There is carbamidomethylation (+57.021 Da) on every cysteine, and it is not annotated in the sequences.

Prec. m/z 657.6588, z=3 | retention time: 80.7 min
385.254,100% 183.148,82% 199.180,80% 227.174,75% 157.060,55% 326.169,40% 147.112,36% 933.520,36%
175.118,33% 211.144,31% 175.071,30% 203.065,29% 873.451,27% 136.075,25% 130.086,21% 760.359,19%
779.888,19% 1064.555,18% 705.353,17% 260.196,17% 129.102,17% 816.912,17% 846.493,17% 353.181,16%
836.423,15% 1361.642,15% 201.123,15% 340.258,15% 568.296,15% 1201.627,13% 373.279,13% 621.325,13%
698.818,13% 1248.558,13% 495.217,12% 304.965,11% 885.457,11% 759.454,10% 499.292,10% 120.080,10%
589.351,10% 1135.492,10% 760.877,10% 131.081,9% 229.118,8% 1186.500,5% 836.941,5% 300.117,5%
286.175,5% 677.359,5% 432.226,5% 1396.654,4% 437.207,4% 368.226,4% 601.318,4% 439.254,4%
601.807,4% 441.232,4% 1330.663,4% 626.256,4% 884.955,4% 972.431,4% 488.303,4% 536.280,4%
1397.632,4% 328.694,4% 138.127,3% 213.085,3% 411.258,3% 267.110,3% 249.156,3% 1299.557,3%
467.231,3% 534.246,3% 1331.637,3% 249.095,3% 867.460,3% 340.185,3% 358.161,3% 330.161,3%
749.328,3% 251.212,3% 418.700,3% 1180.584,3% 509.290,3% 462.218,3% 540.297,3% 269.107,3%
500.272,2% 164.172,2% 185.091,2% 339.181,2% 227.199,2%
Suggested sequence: SDPIDIEHMSSGLTDLLK (99%)
Modifications: none; Elemental formula: C84H139N21O31S; Error: -6.1 ppm; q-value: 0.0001; Taxon: Mus musculus; Observed mass: 1969.955 Da; Order not shown by the fragments: S1-D2, D5-I6, G12-L13
Fragment matches:
129.102  y1-H2O
130.086  y1-NH3
147.112  y1
175.071  a2
203.065  b2
260.196  y2
286.175  y5-H2O++
300.117  b3
326.169  internal-DPI
358.161  internal-DIE
373.279  y3
439.254  internal-PIDI
488.303  y4
495.217  internal-DIEH
568.296  internal-PIDIE
589.351  y5
601.318  y11++
626.256  b12-H2O++
705.353  internal-PIDIEH
759.454  y7
779.888  y14++
836.423  y15++
846.493  y8
884.955  y16++
933.520  y9
1064.555  y10
1201.627  y11
1330.663  y12

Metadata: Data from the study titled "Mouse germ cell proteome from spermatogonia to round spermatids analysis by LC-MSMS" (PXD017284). The sample was prepared from Mus musculus. Recorded for this sample: material: male germ cells; fraction: fraction 2. Digestion protease: trypsin. Mass spectrometer Q Exactive HF, fragmentation HCD.